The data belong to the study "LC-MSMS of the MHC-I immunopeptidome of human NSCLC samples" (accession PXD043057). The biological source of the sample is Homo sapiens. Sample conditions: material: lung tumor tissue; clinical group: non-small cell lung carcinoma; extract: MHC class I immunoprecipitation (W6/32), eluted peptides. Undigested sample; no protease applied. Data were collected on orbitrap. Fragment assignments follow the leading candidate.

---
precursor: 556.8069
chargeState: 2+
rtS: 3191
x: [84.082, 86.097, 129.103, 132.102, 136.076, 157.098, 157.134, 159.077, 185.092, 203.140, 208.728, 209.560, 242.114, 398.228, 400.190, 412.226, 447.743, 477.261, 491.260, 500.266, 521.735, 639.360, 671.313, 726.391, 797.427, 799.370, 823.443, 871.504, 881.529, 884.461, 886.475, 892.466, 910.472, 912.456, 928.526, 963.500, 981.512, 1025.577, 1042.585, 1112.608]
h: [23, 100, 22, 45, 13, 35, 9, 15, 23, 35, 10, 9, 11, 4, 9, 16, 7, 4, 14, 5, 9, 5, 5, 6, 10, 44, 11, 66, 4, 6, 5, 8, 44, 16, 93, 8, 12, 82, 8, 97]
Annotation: y1 = 132.102; y2 = 203.140; y8 = 871.504; y9 = 928.526; y10 = 1025.577; b2 = 185.092; b3 = 242.114; b8 = 823.443; b8 2+ = 412.226; b9 = 910.472; b10 = 981.512; b10 2+ = 491.260; b9-H2O = 892.466; b10-H2O = 963.500; a2 = 157.098; precursor = 1112.608; int. SA = 159.077; imm L/I = 86.097
Top hit: SPGPQRSLSAL
Match confidence: confident, 99%
Also possible: none found
Modifications: none | Precursor error: +0.6 ppm | Share of listed intensity explained: 75% | Bond coverage: 6 of 10 | Order not shown by the fragments: P4-L8